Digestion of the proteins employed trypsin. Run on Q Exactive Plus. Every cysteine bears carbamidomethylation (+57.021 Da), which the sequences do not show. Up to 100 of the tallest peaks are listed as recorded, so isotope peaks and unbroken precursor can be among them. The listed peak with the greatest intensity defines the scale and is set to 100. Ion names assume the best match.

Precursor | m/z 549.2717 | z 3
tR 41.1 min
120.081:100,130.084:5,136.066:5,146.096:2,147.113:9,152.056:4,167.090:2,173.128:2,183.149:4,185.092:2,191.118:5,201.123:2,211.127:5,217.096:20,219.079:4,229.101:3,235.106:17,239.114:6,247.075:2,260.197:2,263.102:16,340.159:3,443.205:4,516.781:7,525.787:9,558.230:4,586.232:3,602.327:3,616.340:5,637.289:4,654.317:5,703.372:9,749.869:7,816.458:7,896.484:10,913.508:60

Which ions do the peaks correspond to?
147.113,y(1)+
260.197,y(2)+
602.327,y(5)+
703.372,y(6)+
816.458,y(7)+
913.508,y(8)+
525.787,y(9)++
749.869,y(13)++
263.102,b(2)+
130.084,y(1)-NH3+
896.484,y(8)-NH3+
516.781,y(9)-H2O++
235.106,a(2)+
219.079,internal DM-CO
239.114,internal TH
247.075,internal DM
340.159,internal TTH
654.317,internal PLTNNN
120.081,imm(F)

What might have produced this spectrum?
FDMTTHPLTNNNIK 99%

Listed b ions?
b2.